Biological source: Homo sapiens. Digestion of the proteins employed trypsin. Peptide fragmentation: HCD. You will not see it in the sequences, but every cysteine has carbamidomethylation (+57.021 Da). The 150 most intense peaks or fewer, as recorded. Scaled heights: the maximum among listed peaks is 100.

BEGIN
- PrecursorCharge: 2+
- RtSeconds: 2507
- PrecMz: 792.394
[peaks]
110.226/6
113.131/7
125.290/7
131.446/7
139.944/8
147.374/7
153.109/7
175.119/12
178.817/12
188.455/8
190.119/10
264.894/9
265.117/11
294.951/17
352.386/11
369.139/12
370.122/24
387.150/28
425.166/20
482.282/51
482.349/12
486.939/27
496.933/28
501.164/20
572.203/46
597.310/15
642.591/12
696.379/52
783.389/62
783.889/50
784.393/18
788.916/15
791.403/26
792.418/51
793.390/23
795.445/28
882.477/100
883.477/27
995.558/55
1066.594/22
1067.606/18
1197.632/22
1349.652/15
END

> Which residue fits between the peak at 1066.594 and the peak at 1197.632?
The peaks are 131.038 apart, matching methionine (M) with residue mass 131.040.

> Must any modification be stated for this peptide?
None to report.

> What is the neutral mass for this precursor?
It comes to 1582.773 Da, via (m/z − 1.00728) × 2.

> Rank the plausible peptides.
QEEMALSVVDAHVR - 0.99

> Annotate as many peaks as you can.
  175.119 y1
  482.282 y4
  597.310 y5
  696.379 y6
  795.445 y7
  882.477 y8
  995.558 y9
  1066.594 y10
  1197.632 y11
  387.150 b3
  369.139 b3-18
  370.122 b3-17
  501.164 b4-17
  572.203 b5-17
  783.389 parent-18(2+)
  783.889 parent-18(2+)+i
  784.393 parent-18(2+)+2i
  883.477 y8+i
  1067.606 y10+i

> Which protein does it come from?
E3 ubiquitin-protein ligase TRIM23 (TRIM23, P36406), residues 302 to 315.

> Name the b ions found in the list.
b3.